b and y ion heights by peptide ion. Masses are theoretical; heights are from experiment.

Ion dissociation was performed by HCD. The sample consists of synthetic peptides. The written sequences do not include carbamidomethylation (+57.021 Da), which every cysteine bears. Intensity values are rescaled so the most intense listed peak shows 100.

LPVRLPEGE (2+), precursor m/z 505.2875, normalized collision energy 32
148.060	15	y1
205.082	24	y2
211.144	9	b2
233.660	1	b4^2+
290.202	1	b5^2+
334.124	1	y3
338.729	1	b6^2+
403.250	2	b7^2+
431.177	13	y4
448.745	100	y8^2+
466.314	18	b4
544.261	5	y5
579.398	10	b5
700.362	22	y6
799.431	45	y7
805.493	18	b7
862.515	7	b8
896.484	62	y8

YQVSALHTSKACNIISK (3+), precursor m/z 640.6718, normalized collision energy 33
147.113	30	y1
234.145	42	y2
292.129	100	b2
347.229	19	y3
391.198	8	b3
561.303	4	y10^2+
629.832	20	y11^2+
686.374	13	y12^2+
721.893	5	y13^2+
734.387	10	y6
765.409	46	y14^2+
787.393	10	b14^2+
805.424	14	y7
814.943	53	y15^2+
878.972	5	y16^2+
933.519	7	y8
1020.551	17	y9
1121.598	26	y10
1258.657	12	y11

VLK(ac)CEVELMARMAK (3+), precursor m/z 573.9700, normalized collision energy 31
147.113	13	y1
213.160	12	b2
218.150	4	y2
383.265	11	b3
410.730	3	y7^2+
475.252	3	y8^2+
524.786	2	y9^2+
576.329	14	y5
589.307	9	y10^2+
669.322	47	y11^2+
672.339	8	b5
707.369	18	y6
754.375	100	y12^2+
810.917	33	y13^2+
820.453	23	y7
949.496	24	y8
1048.564	14	y9
1177.607	10	y10
1337.637	10	y11

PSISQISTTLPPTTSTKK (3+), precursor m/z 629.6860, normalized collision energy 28
147.113	3	y1
185.092	6	b2
298.176	2	b3
381.721	3	y7^2+
385.208	3	b4
430.248	84	y8^2+
486.790	3	y9^2+
513.267	8	b5
626.351	13	b6
665.383	3	y6
713.383	13	b7
762.436	23	y7
795.441	2	y15^2+
814.430	2	b8
851.983	2	y16^2+
859.488	100	y8
895.499	2	y17^2+
915.478	9	b9
972.572	5	y9
1028.562	2	b10
1073.620	3	y10
1174.668	2	y11
1261.700	2	y12

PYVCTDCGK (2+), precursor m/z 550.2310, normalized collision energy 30
147.113	6	y1
204.134	5	y2
261.123	63	b2
360.192	12	b3
364.165	29	y3
420.173	2	y7^2+
479.192	9	y4
501.705	2	y8^2+
520.222	3	b4
580.240	20	y5
736.297	6	b6
740.270	64	y6
839.339	100	y7
1002.402	53	y8

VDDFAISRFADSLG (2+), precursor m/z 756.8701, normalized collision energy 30
189.123	31	y2
215.103	33	b2
276.155	7	y3
330.130	99	b3
452.730	7	b8^2+
477.198	9	b4
548.235	31	b5
619.296	9	b11^2+
661.319	9	b6
662.812	8	b12^2+
765.389	16	y7
852.421	100	y8
904.452	20	b8
965.505	87	y9
1036.542	70	y10
1051.521	15	b9
1122.558	29	b10
1183.611	21	y11
1237.585	40	b11
1298.638	22	y12
1324.617	59	b12
1413.664	13	y13

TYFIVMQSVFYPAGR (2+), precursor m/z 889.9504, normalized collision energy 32
175.119	9	y1
232.140	4	y2
265.118	82	b2
303.178	3	y3
400.230	86	y4
412.187	98	b3
525.271	32	b4
563.294	40	y5
624.339	12	b5
710.362	49	y6
755.380	2	b6
809.430	32	y7
896.462	60	y8
1024.521	59	y9
1155.562	100	y10
1254.630	78	y11
1367.714	18	y12
1514.782	7	y13

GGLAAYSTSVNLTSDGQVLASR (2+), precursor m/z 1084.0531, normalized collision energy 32
175.119	11	y1
228.134	29	b3
262.151	12	y2
299.171	25	b4
333.188	28	y3
370.208	41	b5
446.272	34	y4
533.272	14	b6
545.341	11	y5
620.304	8	b7
730.421	76	y7
845.448	15	y8
932.480	29	y9
1033.527	62	y10
1146.611	38	y11
1260.654	100	y12
1359.723	44	y13
1446.755	42	y14
1547.802	46	y15
1634.834	61	y16
1797.898	26	y17

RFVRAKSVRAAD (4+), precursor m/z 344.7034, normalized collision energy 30
134.045	47	y1
205.082	4	y2
280.177	16	b4^2+
282.508	7	b7^3+
304.177	9	b2
315.695	4	b5^2+
367.565	100	b9^3+
379.743	28	b6^2+
391.244	37	b10^3+
403.245	5	b3
414.923	33	b11^3+
432.220	25	y4
472.793	6	b8^2+
531.289	8	y5
586.362	6	b10^2+
618.321	4	y6

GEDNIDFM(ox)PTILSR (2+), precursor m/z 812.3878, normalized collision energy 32
175.119	9	y1
187.071	16	b2
262.151	12	y2
302.098	8	b3
375.235	20	y3
416.141	13	b4
488.319	7	y4
529.225	10	b5
589.367	3	y5
644.252	1	b6
686.420	100	y6
791.321	2	b7
833.455	24	y7
938.356	3	b8
980.523	26	y8
1095.550	54	y9
1208.634	6	y10
1322.677	2	y11
1437.704	1	y12

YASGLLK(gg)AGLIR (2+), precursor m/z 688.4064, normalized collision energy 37
175.119	30	y1
235.108	35	b2
288.203	9	y2
322.140	5	b3
379.161	4	b4
386.245	5	y6^2+
401.287	7	y3
442.787	9	y7^2+
458.309	38	y4
492.245	5	b5
499.329	3	y8^2+
529.346	88	y5
571.356	4	y10^2+
771.484	100	y6
884.568	100	y7
997.652	21	y8
1054.673	44	y9
1141.705	82	y10
1212.742	17	y11

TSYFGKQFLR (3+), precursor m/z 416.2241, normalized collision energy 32
175.119	29	y1
189.087	13	b2
288.203	11	y2
346.216	8	y5^2+
352.150	1	b3
374.727	20	y6^2+
435.271	32	y3
448.261	45	y7^2+
529.793	10	y8^2+
563.330	59	y4
573.309	8	y9^2+
691.425	14	y5
748.446	100	y6
895.515	43	y7